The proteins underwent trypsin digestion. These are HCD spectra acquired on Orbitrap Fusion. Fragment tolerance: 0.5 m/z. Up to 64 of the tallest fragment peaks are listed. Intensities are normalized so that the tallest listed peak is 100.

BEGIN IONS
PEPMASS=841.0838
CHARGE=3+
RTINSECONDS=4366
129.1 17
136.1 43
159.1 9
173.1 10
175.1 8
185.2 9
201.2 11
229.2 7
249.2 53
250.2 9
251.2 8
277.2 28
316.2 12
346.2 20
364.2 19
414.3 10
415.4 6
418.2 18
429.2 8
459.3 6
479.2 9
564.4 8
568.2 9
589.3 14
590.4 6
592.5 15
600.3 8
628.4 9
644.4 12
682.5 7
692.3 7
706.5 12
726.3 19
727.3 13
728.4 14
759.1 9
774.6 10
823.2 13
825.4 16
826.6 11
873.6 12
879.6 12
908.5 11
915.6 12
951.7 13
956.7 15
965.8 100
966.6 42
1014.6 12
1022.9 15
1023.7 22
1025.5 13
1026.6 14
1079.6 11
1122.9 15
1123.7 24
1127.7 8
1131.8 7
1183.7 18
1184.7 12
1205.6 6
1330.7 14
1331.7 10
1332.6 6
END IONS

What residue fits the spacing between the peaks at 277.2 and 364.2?
Delta = 87.0; match: serine (S) (residue mass 87.0).

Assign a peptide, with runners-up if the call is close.
1. IYSLDPSTQWFSATVVHGNPSSK	confident, 99%

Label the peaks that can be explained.
y18²⁺	965.8
a2	249.2
Imm-Y	136.1
b2	277.2
b3-H2O	346.2
b3	364.2
y7	726.3
y4	418.2
y12	1183.7
y1-H2O	129.1
y8	825.4
y19²⁺	1022.9
y21²⁺	1122.9
y12²⁺	592.5
y13	1330.7
y6	589.3
y15²⁺	823.2
y10	1025.5
y12 13C	1184.7
y16²⁺	873.6
y20²⁺	1079.6
y13 13C	1331.7
Imm-W	159.1
y14²⁺	759.1
y19³⁺	682.5
b4-H2O	459.3
y6 13C	590.4

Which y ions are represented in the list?
y4, y6, y7, y8, y10, y12, y13, y14, y15, y16, y18, y19, y20 and y21.